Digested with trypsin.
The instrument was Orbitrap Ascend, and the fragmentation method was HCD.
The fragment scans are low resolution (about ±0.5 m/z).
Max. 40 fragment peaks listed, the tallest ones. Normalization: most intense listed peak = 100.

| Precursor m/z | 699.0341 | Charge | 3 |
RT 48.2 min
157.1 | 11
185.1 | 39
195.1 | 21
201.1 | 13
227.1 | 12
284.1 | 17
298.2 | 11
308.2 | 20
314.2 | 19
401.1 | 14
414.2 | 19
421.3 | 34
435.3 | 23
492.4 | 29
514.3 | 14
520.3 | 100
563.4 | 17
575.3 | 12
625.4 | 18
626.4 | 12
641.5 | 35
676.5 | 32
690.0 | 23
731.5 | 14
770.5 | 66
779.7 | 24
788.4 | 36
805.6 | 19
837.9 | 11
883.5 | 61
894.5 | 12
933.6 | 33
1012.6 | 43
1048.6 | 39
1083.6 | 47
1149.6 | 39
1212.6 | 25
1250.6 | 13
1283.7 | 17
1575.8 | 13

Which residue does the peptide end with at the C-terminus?
Arginine (R)

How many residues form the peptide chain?
Length: 18 residues.

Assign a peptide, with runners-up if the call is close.
HGLLVPNNTTDQELQHIR[+10.0083] (confidence 0.99)

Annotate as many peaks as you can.
y1 +R[+10.0083]: 185.1
y2 +I: 298.2
y3 +H: 435.3
y4 +Q: 563.4
y5 +L: 676.5
y6 +E: 805.6
y7 +Q: 933.6
y8 +D: 1048.6
y9 +T: 1149.6
y9(2+): 575.3
y10 +T: 1250.6
y13 +PNN: 1575.8
y13(2+): 788.4
y14(2+) +V: 837.9
y15(2+) +L: 894.5
b2 +HG: 195.1
b3 +L: 308.2
b4 +L: 421.3
b5 +V: 520.3
b7 +PN: 731.5
b8-H2O(2+): 414.2
a5: 492.4

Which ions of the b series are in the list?
b2, b3, b4, b5 and b7.

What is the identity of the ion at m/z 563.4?
The peak at m/z 563.4 belongs to y4, i.e. the last 4 residues (QHIR), charge 1+.